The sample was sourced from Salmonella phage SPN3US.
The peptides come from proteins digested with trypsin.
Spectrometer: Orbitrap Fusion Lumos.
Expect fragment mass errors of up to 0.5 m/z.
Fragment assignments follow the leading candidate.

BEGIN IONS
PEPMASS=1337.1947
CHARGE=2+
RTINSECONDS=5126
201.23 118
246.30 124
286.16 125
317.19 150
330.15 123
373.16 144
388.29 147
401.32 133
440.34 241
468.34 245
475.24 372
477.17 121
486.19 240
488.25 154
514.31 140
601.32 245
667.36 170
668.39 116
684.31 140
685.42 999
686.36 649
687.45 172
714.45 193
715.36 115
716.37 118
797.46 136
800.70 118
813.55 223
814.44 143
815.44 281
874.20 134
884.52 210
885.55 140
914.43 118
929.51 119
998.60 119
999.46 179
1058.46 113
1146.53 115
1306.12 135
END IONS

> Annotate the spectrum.
- 201.23: b(2)
- 246.30: y(2)
- 286.16: a(3)
- 317.19: y(3)
- 388.29: y(4)
- 468.34: b(5)-H2O
- 475.24: y(5)
- 486.19: b(5)
- 667.36: y(7)-H2O
- 685.42: y(7)
- 714.45: b(7)
- 715.36: b(7) isotope
- 797.46: b(8)-H2O
- 813.55: y(8)
- 814.44: y(8) isotope
- 815.44: b(8)
- 884.52: y(9)
- 885.55: y(9) isotope
- 998.60: y(10)
- 1058.46: b(10)-NH3

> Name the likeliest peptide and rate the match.
LSLGDLDTLM(+15.99)PQDM(+15.99)INAKPISAAVK, secure

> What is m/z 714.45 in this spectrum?
It is b(7) at m/z 714.45: the first 7 residues (LSLGDLD), charge 1+.